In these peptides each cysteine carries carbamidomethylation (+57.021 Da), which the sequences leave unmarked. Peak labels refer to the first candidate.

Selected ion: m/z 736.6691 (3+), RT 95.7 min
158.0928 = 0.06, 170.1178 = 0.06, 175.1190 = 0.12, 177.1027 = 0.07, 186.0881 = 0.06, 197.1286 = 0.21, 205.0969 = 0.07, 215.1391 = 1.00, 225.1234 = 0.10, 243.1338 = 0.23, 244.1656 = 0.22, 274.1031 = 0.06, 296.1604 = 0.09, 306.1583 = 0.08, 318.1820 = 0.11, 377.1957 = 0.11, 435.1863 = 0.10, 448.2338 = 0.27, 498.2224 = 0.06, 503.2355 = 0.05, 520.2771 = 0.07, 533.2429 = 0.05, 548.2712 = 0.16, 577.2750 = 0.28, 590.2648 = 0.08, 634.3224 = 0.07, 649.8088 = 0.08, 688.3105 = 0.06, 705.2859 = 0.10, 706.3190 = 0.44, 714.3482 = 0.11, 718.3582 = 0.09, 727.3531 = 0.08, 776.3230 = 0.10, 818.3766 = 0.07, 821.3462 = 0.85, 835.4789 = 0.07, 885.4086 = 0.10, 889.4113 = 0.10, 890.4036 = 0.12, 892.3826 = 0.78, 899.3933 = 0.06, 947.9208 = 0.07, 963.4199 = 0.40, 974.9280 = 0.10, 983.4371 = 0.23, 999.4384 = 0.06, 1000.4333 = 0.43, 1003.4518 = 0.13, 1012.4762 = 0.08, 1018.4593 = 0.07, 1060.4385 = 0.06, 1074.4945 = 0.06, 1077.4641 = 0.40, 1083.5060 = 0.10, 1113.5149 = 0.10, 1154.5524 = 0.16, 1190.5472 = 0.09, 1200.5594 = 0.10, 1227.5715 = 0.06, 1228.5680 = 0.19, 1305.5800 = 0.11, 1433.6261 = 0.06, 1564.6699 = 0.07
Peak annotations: {"y1-NH3": 158.0928, "y1": 175.1190, "int NA": 186.0881, "a2": 215.1391, "b2-H2O": 225.1234, "b2": 243.1338, "int AN[Deamidated]S": 274.1031, "b3-H2O": 296.1604, "y2": 306.1583, "y3": 377.1957, "y4": 448.2338, "b5-H2O": 498.2224, "y5": 577.2750, "b12-H2O++": 649.8088, "y6-H2O": 688.3105, "y6": 706.3190, "y7": 821.3462, "b8-H2O": 885.4086, "y16++": 890.4036, "y8": 892.3826, "y17++": 947.9208, "y9": 963.4199, "y18-NH3++": 974.9280, "y18++": 983.4371, "b9-H2O": 1000.4333, "b9": 1018.4593, "y10-NH3": 1060.4385, "y10": 1077.4641, "b10-H2O": 1113.5149, "y11": 1190.5472, "b11-H2O": 1227.5715, "y12": 1305.5800, "y13": 1433.6261, "y14": 1564.6699}
Peptide call: EIAN[Deamidated]SKMQDLNAADEEAAMR
Chance of being right: 99%
Modifications: deamidation on N4
Precursor mass error: +0.9 ppm
Share of listed intensity explained: 71%
Bond coverage: 17 of 19
Organism: Staphylococcus aureus
Measured neutral mass: 2206.985 Da
Stretches of unproven order: E1-I2, S5-K6

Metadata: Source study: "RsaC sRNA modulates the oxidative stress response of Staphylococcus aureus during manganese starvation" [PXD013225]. Sample: Staphylococcus aureus. Cytoplasmic protein extracts from cells grown 6 h, trypsin digestion, label-free spectral count nanoLC-MS/MS (TripleTOF 5600 or Q Exactive), in triplicate. Conditions of this sample: material: cytoplasmic proteins; method: label-free nanoLC-MS/MS. The proteins underwent trypsin digestion.